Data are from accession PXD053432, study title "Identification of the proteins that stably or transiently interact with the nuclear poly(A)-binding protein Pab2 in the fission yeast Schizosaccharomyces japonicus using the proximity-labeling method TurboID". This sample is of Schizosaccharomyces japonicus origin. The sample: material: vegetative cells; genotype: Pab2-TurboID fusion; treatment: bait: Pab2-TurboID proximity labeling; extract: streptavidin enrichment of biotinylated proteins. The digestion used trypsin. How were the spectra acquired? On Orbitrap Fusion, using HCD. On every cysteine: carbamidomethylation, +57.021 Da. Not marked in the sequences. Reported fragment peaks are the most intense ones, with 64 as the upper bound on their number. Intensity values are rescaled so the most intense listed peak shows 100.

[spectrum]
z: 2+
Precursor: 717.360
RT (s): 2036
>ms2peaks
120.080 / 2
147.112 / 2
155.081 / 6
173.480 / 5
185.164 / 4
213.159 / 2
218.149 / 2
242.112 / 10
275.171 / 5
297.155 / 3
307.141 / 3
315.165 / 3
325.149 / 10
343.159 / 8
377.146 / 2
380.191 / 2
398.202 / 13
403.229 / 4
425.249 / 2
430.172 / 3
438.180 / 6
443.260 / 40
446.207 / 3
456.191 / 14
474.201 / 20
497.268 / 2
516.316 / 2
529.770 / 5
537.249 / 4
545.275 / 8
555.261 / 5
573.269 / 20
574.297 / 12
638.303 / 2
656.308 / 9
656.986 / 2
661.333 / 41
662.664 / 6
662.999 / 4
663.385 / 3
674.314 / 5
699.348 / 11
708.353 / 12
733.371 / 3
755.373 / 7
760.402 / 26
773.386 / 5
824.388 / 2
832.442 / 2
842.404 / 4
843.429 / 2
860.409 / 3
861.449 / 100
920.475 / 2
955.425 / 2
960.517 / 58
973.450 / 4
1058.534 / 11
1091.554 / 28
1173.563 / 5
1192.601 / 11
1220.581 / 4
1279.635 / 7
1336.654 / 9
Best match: PGSTMVTVSMPAGAK - very strong, 99%
Molecular formula: C60H104N16O20S2; Monoisotopic mass: 1432.7054 Da; Cleavages seen: 13 of 14; Organism: Schizosaccharomyces japonicus; Precursor neutral mass: 1432.705 Da; Order taken from the database: P11-A12
Annotated peaks: y1 = 147.112 | y2 = 218.149 | y3 = 275.171 | y5 = 443.260 | y6 = 574.297 | y7 = 661.333 | y8 = 760.402 | y9 = 861.449 | y10 = 960.517 | y11 = 1091.554 | y12 = 1192.601 | y13 = 1279.635 | y14 = 1336.654 | b2 = 155.081 | b3 = 242.112 | b4 = 343.159 | b5 = 474.201 | b6 = 573.269 | b7 = 674.314 | b8 = 773.386 | b9 = 860.409 | y9-H2O = 843.429 | b4-H2O = 325.149 | b5-H2O = 456.191 | b6-H2O = 555.261 | b7-H2O = 656.308 | b8-H2O = 755.373 | b9-H2O = 842.404 | b10-H2O = 973.450 | a4 = 315.165 | a5 = 446.207 | a6 = 545.275 | parent-H2O++ = 708.353 | int(PAGA) = 297.155 | int(GSTM) = 377.146